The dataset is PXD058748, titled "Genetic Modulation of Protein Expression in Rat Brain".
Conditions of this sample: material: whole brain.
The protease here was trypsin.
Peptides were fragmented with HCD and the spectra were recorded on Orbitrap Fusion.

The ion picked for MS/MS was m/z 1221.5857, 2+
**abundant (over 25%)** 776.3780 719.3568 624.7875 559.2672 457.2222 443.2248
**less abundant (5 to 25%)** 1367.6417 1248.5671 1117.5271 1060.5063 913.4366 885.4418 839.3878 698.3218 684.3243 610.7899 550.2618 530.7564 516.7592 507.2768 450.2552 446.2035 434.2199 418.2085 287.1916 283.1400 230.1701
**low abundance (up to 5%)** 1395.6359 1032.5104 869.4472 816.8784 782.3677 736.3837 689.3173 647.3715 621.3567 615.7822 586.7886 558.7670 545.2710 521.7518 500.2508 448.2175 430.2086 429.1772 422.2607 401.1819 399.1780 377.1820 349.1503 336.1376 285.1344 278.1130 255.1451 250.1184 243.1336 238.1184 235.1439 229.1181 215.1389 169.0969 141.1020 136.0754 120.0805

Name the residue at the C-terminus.
E, that is, glutamate.

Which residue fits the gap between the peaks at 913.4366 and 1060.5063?
The observed gap, 147.0697, agrees with the residue mass of phenylalanine (F), 147.0684.

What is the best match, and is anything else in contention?
[TMT6plex]-GYGPDGHFGMFPANYVELIE
P(correct): 0.99
Could also be: nothing close

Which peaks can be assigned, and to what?
imm. F	120.0805
imm. Y	136.0754
whole tag	230.1701
y2-18	243.1336
internal PAN	283.1400
b1	287.1916
internal FGM	336.1376
internal ANY	349.1503
internal NYV	377.1820
internal GHFG	399.1780
a2	422.2607
internal FPAN	430.2086
internal PANY	446.2035
internal ANYV	448.2175
b2	450.2552
b3	507.2768
internal PANYV	545.2710
b10-18^2+	615.7822
b10^2+	624.7875
b11-18^2+	689.3173
b11^2+	698.3218
b5	719.3568
b6	776.3780
b13^2+	782.3677
b14^2+	839.3878
a7	885.4418
b7	913.4366
a8	1032.5104
b8	1060.5063
b9	1117.5271
b10	1248.5671
a11	1367.6417
b11	1395.6359